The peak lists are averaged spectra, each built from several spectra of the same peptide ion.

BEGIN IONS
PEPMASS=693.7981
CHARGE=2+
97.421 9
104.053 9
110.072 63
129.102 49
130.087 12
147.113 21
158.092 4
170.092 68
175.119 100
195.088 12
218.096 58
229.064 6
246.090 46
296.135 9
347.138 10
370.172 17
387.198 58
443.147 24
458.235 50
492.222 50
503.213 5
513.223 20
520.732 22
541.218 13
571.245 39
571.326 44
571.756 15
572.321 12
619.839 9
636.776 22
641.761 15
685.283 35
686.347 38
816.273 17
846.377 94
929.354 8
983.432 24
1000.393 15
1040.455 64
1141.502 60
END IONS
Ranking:
  NMTGHC(cam)DIAPDR (prob. 99%)
Calculated mass: 1385.5816 Da | Share of listed intensity explained: 74% | Cleavages seen: 10 of 11 | From protein: 1,6-anhydro-N-acetylmuramyl-L-alanine amidase AmpD (ampD, P13016) | Protein positions: 150-161 | Order taken from the database: P10-D11
What each peak is: imm(M) = 104.053, imm(H) = 110.072, y(1)-NH3 = 158.092, y(1) = 175.119, int(GH) = 195.088, a(2) = 218.096, b(2)-NH3 = 229.064, b(2) = 246.090, int(TGH) = 296.135, b(3) = 347.138, y(3)-NH3 = 370.172, y(3) = 387.198, y(4) = 458.235, y(8)++ = 492.222, a(5) = 513.223, y(9)++ = 520.732, b(5) = 541.218, y(11)++ = 636.776, precursor-NH3++ = 685.283, y(6) = 686.347, b(7) = 816.273, y(7) = 846.377, b(8) = 929.354, y(8) = 983.432, b(9) = 1000.393, y(9) = 1040.455, y(10) = 1141.502

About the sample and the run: The biological source of the sample is Escherichia coli. Fragmentation was carried out by HCD.